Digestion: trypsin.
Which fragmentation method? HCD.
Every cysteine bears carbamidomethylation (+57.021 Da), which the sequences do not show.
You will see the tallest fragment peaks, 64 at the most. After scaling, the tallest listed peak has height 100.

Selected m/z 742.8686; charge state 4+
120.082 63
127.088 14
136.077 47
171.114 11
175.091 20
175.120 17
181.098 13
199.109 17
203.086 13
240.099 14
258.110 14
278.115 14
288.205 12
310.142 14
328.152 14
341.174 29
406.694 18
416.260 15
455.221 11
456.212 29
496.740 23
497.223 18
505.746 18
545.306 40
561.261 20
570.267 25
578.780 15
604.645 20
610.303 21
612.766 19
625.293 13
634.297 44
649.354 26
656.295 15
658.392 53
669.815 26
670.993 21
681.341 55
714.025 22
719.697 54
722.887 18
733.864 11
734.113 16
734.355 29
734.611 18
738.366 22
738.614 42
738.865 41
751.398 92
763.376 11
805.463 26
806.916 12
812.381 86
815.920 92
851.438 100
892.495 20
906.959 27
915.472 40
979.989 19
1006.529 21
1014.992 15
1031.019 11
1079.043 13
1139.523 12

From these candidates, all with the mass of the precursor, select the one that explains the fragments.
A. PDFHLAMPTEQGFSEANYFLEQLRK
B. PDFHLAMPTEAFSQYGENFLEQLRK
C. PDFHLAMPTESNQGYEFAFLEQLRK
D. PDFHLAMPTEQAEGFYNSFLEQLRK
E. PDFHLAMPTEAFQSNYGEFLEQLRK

Result: D, PDFHLAMPTEQAEGFYNSFLEQLRK. b and y ion matches: 17 for A, 15 for B, 15 for C, 21 for D and 15 for E.

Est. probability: 99%
Peak annotations:
120.082: imm(F)
136.077: imm(Y)
171.114: internal PT-CO
175.091: internal AM-CO
181.098: internal PT-H2O
199.109: internal PT
203.086: internal AM
240.099: internal EQ-H2O
258.110: internal EQ
278.115: internal YN
310.142: internal PTE-H2O
328.152: internal PTE
341.174: b6++
406.694: b7++
455.221: b8++
456.212: internal PTEQ
496.740: b9-H2O++
505.746: b9++
561.261: b10-H2O++
570.267: b10++
610.303: b5+
625.293: b11-H2O++
634.297: b11++
649.354: y10++
656.295: internal PTEQAE
669.815: b12++
681.341: b6+
719.697: y18+++
722.887: y11++
738.366: p-H2O++++
738.614: p-NH3++++
738.865: p-NH3++++ M+1
751.398: y12++
763.376: y19+++
806.916: y13-H2O++
812.381: b7+
815.920: y13++
851.438: y14++
906.959: y15-NH3++
915.472: y15++
979.989: y16++
1079.043: y18++
1139.523: b10+